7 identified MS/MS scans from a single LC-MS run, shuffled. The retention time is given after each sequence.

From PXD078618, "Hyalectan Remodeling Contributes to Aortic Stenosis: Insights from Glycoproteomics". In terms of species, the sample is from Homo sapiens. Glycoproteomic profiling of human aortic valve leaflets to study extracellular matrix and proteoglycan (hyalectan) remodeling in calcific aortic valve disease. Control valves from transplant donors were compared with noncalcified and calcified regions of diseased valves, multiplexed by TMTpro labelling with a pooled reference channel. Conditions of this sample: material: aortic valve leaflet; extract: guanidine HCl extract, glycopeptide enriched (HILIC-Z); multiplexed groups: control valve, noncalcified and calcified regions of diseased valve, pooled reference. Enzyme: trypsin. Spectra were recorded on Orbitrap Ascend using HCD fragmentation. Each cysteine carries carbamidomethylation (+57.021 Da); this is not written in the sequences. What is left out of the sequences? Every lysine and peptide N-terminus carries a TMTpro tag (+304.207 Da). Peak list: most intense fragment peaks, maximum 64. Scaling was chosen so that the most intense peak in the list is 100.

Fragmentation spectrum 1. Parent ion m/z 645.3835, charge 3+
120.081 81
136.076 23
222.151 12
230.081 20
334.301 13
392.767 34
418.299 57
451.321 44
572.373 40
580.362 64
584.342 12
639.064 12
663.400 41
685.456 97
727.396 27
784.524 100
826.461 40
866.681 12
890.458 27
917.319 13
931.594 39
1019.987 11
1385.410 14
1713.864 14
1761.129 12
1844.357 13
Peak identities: y1 +K 451.32, y2 +E 580.36, y3 +M[Oxidation] 727.40, y4 +Y 890.46, b1 +L 418.30, b3 +PG 572.37, b4 +L 685.46, b5 +V 784.52, b6 +F 931.59, y3-64 663.40, y4-64 826.46, immonium F 120.08, immonium Y 136.08
Proposed sequence: LPGLVFLYM[Oxidation]EK
Estimated confidence: secure, 99%
RT: 73.6 min

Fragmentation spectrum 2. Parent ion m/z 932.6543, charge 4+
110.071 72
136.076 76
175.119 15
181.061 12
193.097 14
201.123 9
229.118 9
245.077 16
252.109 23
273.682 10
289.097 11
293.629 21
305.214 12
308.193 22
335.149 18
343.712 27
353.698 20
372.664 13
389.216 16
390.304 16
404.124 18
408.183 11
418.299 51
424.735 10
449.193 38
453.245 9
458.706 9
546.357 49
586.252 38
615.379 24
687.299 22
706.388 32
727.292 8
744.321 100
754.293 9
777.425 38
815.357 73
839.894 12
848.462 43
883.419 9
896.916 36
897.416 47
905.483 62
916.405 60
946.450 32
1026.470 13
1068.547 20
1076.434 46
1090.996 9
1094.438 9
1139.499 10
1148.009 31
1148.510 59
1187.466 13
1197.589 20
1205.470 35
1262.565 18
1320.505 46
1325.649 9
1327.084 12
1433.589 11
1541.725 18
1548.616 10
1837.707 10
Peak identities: y1 +R 175.12, y2 +C 335.15, y3 +N 449.19, y4 +H 586.25, y4(2+) 293.63, y5 +T 687.30, y6 +G 744.32, y6(2+) 372.66, y7 +A 815.36, y7(2+) 408.18, y8 +T 916.41, y8(2+) 458.71, y9 +C 1076.43, y10 +E 1205.47, y11 +D 1320.51, y12 +I 1433.59, y13 +D 1548.62, b1 +I 418.30, b2 +Q 546.36, b3 +C 706.39, b4 +A 777.43, b5 +A 848.46, b6 +G 905.48, b7 +Y 1068.55, b8 +E 1197.59, b9 +Q 1325.65, b11 +SE 1541.73, b12(2+) +H 839.89, b13(2+) +N 896.92, b14(2+) +V 946.45, b15(2+) +C 1026.47, b17(2+) +QD 1148.01, y6-17 727.29, y10-18 1187.47, b17-17(2+) 1139.50, a1 390.30, internal DI-28 201.12, internal DI 229.12, internal DE 245.08, internal HN 252.11, internal QC 289.10, internal CQD 404.12, immonium H 110.07, immonium Y 136.08, intact tag 305.21, b13(2+) iso1 897.42, b17(2+) iso1 1148.51
Proposed sequence: IQCAAGYEQSEHNVCQDIDECTAGTHNCR
Estimated confidence: secure, 99%
RT: 39.9 min

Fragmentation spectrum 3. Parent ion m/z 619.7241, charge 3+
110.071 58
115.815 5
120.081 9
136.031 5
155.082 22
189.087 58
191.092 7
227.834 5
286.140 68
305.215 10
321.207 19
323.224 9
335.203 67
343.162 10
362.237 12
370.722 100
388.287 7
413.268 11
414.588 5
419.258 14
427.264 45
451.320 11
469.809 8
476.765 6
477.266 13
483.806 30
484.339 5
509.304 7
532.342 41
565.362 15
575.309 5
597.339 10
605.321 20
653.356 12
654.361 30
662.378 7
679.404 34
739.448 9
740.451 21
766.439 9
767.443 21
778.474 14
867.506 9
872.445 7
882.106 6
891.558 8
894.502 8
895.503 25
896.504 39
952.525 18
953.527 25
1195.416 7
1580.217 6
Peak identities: y1 +K 451.32, y2 +N 565.36, y3 +N 679.40, y4 +V 778.47, y5 +L 891.56, b1 +N 419.26, b2 +L 532.34, b3(2+) +H 335.20, b4(2+) +A 370.72, b5(2+) +L 427.26, b6(2+) +I 483.81, y3-17 662.38, immonium H 110.07, intact tag 305.22
Proposed sequence: NLHALILVNNK
Estimated confidence: secure, 99%
RT: 49.2 min

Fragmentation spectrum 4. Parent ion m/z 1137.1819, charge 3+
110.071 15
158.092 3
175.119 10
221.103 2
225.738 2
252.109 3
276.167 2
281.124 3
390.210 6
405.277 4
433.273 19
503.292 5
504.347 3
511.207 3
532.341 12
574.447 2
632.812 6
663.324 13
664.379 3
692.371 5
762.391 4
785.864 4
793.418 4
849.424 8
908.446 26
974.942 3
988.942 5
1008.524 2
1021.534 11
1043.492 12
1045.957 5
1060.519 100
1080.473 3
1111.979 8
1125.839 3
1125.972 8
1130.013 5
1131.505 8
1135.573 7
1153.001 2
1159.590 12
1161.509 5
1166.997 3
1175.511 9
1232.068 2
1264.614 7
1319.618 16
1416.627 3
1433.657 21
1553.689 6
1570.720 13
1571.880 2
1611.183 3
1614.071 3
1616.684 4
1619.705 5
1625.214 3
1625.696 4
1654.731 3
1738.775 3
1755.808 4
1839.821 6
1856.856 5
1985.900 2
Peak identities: y1 +R 175.12, y2 +T 276.17, y3 +N 390.21, y4 +I 503.29, y5 +C 663.32, y6 +V 762.39, y7 +S 849.42, y9 +PN 1060.52, y10 +V 1159.59, y11 +C 1319.62, y12 +N 1433.66, y13 +H 1570.72, y13(2+) 785.86, y15 +GQ 1755.81, y16 +T 1856.86, y17 +E 1985.90, b1 +Q 433.27, b2 +V 532.34, b3 +C 692.37, b4 +T 793.42, b5 +D 908.45, b6 +I 1021.53, b7 +N 1135.57, b8 +E 1264.61, b10 +CE 1553.69, b11 +T 1654.73, b13 +GQ 1839.82, b14(2+) +H 988.94, b15(2+) +N 1045.96, b16(2+) +C 1125.97, b17(2+) +V 1175.51, y1-17 158.09, y9-17 1043.49, y12-17 1416.63, y15-17 1738.78, b17-17(2+) 1167.00, a1 405.28, a2 504.35, a3 664.38, precursor-17(3+) 1131.51, internal HN 252.11, internal HNCV 511.21, immonium H 110.07
Proposed sequence: QVCTDINECETGQHNCVPNSVCINTR
Estimated confidence: secure, 99%
RT: 39.6 min

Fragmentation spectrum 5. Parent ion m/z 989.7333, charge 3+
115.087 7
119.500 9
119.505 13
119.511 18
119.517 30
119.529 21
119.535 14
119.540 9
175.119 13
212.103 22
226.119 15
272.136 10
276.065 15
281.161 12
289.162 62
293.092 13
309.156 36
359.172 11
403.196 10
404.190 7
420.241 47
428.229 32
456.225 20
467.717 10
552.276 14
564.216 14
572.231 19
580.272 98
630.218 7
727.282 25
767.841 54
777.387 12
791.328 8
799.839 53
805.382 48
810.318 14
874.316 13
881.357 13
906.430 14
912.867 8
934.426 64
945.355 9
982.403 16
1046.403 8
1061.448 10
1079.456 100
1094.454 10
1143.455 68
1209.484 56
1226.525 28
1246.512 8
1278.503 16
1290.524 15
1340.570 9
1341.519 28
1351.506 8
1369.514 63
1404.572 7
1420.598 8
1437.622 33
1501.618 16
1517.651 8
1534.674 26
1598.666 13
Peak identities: y1 +R 175.12, y2 +N 289.16, y3 +D 404.19, y4 +C 564.22, y5 +Y 727.28, y6 +M[Oxidation] 874.32, y7 +A 945.36, y8 +T 1046.40, y9 +P 1143.46, y9(2+) 572.23, y10 +F 1290.52, y11 +N 1404.57, y12 +P 1501.62, y13 +P 1598.67, y13(2+) 799.84, b1 +D 420.24, b2 +C 580.27, b4 +PQ 805.38, b5 +E 934.43, b6 +C 1094.45, b7 +D 1209.48, b8 +C 1369.51, y2-17 272.14, y6-64 810.32, y7-64 881.36, y8-64 982.40, y9-64 1079.46, y10-64 1226.53, y11-64 1340.57, y12-64 1437.62, y13-64 1534.67, y13-64(2+) 767.84, y13-17(2+) 791.33, b8-18 1351.51, a2 552.28, a4 777.39, a5 906.43, a8 1341.52, internal PN 212.10, internal PQ 226.12, internal CD 276.07, internal PPN 309.16, internal PNF 359.17, internal PPNF 456.23, internal PQECD 630.22
Proposed sequence: DCPQECDCPPNFPTAM[Oxidation]YCDNR
Estimated confidence: secure, 99%
RT: 44.6 min

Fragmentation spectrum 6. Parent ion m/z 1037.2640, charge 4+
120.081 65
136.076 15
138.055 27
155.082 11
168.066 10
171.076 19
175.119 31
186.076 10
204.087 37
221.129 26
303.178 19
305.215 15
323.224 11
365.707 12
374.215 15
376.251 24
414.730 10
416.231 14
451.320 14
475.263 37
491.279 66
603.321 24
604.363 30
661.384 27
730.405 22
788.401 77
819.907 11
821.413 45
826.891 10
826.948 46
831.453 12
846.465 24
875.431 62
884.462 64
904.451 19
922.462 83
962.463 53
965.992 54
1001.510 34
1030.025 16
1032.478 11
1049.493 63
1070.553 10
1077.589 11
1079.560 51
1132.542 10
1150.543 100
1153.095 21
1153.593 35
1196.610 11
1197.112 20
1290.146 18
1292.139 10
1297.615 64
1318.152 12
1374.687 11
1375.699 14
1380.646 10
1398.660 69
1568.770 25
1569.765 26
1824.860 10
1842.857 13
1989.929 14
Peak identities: y1 +R 175.12, y2 +Q 303.18, y3 +A 374.22, y4 +T 475.26, y5 +Q 603.32, y7 +GQ 788.40, y8 +S 875.43, y9 +S 962.46, y10 +S 1049.49, y11 +T 1150.54, y12 +F 1297.62, y13 +T 1398.66, y15 +GL 1568.77, b1 +A 376.25, b2 +D 491.28, b3 +I 604.36, b4 +G 661.38, b5 +C 821.41, b6 +T 922.46, b11(2+) 826.95, b12(2+) +D 884.46, b13(2+) +Y 965.99, b14(2+) +A 1001.51, b15(2+) +G 1030.03, b16(2+) +V 1079.56, b17(2+) +F 1153.10, b18(2+) +S 1196.61, b21(2+) +DAG 1318.15, b22(2+) +L 1374.69, y10-17 1032.48, y11-18 1132.54, y13-18 1380.65, b6-18 904.45, b16-18(2+) 1070.55, internal PG 155.08, internal PGSGKD 846.47, immonium F 120.08, immonium Y 136.08, intact tag 305.22, b17(2+) iso1 1153.59, b18(2+) iso1 1197.11, y15 iso1 1569.77
Proposed sequence: ADIGCTPGSGKDYAGVFSDAGLTFTSSSGQQTAQR
Estimated confidence: secure, 99%
RT: 59.9 min

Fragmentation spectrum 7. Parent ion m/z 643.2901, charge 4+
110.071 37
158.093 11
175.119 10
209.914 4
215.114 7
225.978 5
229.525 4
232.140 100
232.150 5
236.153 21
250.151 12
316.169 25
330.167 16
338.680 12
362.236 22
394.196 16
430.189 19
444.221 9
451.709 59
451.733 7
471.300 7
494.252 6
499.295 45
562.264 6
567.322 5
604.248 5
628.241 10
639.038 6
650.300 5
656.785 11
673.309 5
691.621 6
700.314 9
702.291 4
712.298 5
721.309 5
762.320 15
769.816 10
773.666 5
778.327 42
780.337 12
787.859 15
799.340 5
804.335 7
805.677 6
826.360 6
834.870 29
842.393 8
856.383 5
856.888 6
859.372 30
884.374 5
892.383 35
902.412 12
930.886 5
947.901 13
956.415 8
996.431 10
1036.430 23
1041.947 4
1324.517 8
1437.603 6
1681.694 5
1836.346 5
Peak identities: y1 +R 175.12, y2 +G 232.14, y4 +PD 444.22, y5 +C 604.25, y7 +GT 762.32, y8 +P 859.37, y8(2+) 430.19, y9 +H 996.43, y11(2+) +CR 656.79, y12(2+) +E 721.31, y13(2+) +N 778.33, y14(2+) +I 834.87, y15(2+) +D 892.38, y16(2+) +Q 956.42, y17(2+) +C 1036.43, b1 +G 362.24, b2 +H 499.30, b2(2+) 250.15, b3(2+) +C 330.17, b4(2+) +Q 394.20, b5 +D 902.41, b5(2+) 451.71, b10(2+) 787.86, b11(2+) +H 856.38, b17(3+) 780.34, b18(3+) +G 799.34, y1-17 158.09, y2-17 215.11, y12-18(2+) 712.30, y13-17(2+) 769.82, y14-17(2+) 826.36, y16-17(2+) 947.90, a2 471.30, precursor-17(4+) 639.04, internal PGTCPD 628.24, immonium H 110.07, b11(2+) iso1 856.89
Proposed sequence: GHCQDINECRHPGTCPDGR
Estimated confidence: secure, 99%
RT: 16.9 min